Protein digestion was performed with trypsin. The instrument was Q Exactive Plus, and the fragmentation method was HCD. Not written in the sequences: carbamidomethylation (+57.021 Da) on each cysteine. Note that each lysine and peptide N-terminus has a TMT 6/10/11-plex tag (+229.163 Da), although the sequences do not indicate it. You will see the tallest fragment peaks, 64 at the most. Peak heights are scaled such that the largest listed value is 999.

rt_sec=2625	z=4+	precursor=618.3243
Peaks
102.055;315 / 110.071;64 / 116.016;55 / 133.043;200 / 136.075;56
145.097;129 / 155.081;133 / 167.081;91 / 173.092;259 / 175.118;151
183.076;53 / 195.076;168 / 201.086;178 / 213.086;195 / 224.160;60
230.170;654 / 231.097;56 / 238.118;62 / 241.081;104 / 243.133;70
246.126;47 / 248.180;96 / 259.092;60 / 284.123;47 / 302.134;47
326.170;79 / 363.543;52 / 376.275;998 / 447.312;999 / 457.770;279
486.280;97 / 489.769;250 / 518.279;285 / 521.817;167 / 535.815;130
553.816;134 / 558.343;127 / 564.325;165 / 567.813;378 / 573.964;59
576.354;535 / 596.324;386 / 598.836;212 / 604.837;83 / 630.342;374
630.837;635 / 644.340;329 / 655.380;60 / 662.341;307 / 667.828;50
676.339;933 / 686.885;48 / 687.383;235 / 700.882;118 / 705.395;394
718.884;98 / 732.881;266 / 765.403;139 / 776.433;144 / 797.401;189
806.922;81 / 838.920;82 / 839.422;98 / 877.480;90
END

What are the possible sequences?
* KM[Oxidation]EDGVGCLETAEEAK [confident, 99%]

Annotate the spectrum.
102.055 [immonium E] | 133.043 [immonium C(cam)] | 145.097 [internal-TA-CO] | 155.081 [internal-TA-H2O] | 173.092 [internal-TA] | 183.076 [internal-AE-H2O] | 201.086 [internal-AE] | 213.086 [internal-ET-H2O] | 224.160 [y2^2] | 230.170 [cleaved tag] | 231.097 [internal-ET] | 241.081 [internal-EE-H2O] | 243.133 [internal-LE] | 259.092 [internal-EE] | 284.123 [internal-ETA-H2O] | 302.134 [internal-ETA] | 376.275 [y1] | 447.312 [y2] | 489.769 [b4^2] | 518.279 [b5^2] | 558.343 [y3-H2O] | 567.813 [b6^2] | 576.354 [y3] | 596.324 [b7^2] | 667.828 [b8-NH3^2] | 676.339 [b8^2] | 687.383 [y4-H2O] | 705.395 [y4] | 732.881 [b9^2] | 776.433 [y5] | 797.401 [b10^2] | 838.920 [b11-H2O^2] | 839.422 [b11-H2O^2+i] | 877.480 [y6]

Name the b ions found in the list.
b4, b5, b6, b7, b8, b9 and b10.

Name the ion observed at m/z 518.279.
The peak at m/z 518.279 is b5^2: the first 5 residues (KMEDG), charge 2+.

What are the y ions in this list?
y1, y2, y3, y4, y5 and y6.